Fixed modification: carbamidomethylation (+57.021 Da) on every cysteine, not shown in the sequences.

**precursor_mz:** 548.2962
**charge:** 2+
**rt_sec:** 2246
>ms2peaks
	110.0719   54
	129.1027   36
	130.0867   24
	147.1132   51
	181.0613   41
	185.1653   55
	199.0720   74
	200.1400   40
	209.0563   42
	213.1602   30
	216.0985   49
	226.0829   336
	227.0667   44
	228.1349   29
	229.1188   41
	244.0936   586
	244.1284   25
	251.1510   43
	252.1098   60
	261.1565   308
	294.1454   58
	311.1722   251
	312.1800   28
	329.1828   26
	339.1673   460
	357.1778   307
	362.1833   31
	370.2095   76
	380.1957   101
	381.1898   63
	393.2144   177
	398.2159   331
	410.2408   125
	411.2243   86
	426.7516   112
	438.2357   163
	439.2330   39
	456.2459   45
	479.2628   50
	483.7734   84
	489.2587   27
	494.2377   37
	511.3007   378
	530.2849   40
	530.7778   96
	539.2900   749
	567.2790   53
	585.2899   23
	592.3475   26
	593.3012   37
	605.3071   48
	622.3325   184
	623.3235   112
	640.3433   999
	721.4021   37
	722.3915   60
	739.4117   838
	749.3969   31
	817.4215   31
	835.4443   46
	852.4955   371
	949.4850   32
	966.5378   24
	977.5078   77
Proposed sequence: ENLVELHNK, probability 0.99
Elemental formula: C47H78N14O16
Error: +5.3 ppm
Protein's organism: Homo sapiens
Order taken from the database: none
Fragment assignments: 110.07: imm(H); 129.10: y1-H2O+; 130.09: y1-NH3+; 147.11: y1+; 185.17: int. LV-CO; 200.14: int. NL-CO; 213.16: int. LV; 216.10: a2+; 226.08: b2-H2O+; 227.07: b2-NH3+; 228.13: int. NL; 229.12: int. VE; 244.09: b2+; 244.13: y2-NH3+; 251.15: int. LH; 252.11: int. HN; 261.16: y2+; 329.18: a3+; 339.17: b3-H2O+; 357.18: b3+; 362.18: int. ELH-H2O; 370.21: y6++; 380.20: int. ELH; 381.19: y3-NH3+; 398.22: y3+; 426.75: y7++; 438.24: b4-H2O+; 456.25: b4+; 479.26: int. VELH; 483.77: y8++; 494.24: int. ELHN; 511.30: y4+; 539.29: precursor-H2O++; 567.28: b5-H2O+; 585.29: b5+; 622.33: y5-H2O+; 640.34: y5+; 721.40: y6-H2O+; 722.39: y6-NH3+; 739.41: y6+; 817.42: b7-H2O+; 852.50: y7+; 949.49: b8+; 966.54: y8+

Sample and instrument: The biological material was derived from Homo sapiens. MS/MS fragmentation: HCD.